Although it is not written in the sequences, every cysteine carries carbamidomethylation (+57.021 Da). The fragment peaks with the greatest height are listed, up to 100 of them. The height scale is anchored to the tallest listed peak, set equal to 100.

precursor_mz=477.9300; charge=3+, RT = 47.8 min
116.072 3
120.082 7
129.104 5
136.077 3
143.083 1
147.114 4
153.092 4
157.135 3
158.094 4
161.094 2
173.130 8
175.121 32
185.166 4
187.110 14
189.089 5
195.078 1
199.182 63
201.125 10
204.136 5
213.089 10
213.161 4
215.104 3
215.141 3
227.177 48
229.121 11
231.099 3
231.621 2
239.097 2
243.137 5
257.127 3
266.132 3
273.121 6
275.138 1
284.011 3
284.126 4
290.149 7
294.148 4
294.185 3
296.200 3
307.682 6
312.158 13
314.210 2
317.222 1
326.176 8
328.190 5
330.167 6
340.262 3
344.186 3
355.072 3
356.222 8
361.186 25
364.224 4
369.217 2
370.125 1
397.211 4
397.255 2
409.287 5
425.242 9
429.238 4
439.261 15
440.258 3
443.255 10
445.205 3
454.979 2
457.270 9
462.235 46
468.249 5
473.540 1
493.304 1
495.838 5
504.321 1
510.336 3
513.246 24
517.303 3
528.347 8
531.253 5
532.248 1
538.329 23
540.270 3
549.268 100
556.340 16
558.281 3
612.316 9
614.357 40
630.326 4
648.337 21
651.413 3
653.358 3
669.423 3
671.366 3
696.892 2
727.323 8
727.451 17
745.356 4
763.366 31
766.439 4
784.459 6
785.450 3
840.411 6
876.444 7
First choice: LLETVIDVSTADR
Confidence: very strong
Modified residues: none
Theoretical neutral mass: 1430.7617 Da
Precursor error: +4.5 ppm
Bonds covered: 11 of 12
Source protein: Gem-associated protein 4 (GEMIN4, P57678)
Protein positions: 457-469
Peak annotations:
158.094  y1-NH3
161.094  int ST-CO
173.130  int TV-CO
175.121  y1
185.166  int VI-CO
187.110  int VS
189.089  int ST
199.182  a2
201.125  int TV
213.089  int ET-H2O
213.161  int VI
215.104  int DV
215.141  int LE-CO
227.177  b2
229.121  int ID
231.099  int ET
231.621  y4(2+)
243.137  int LE
266.132  y5-H2O(2+)
273.121  y2-NH3
275.138  y5(2+)
290.149  y2
296.200  int TVI-H2O
312.158  int ETV-H2O
314.210  int TVI
326.176  int LET-H2O
328.190  int VID
330.167  int ETV
344.186  int LET
356.222  b3
361.186  y3
429.238  int TVID
439.261  b4-H2O
443.255  int LETV
445.205  y4-NH3
457.270  b4
462.235  y4
528.347  a5
531.253  y5-H2O
538.329  b5-H2O
549.268  y5
556.340  b5
630.326  y6-H2O
648.337  y6
651.413  b6-H2O
669.423  b6
745.356  y7-H2O
763.366  y7
766.439  b7-H2O
784.459  b7
876.444  y8

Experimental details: Biological source: Homo sapiens. Proteins were proteolysed with trypsin. Fragmentation = HCD.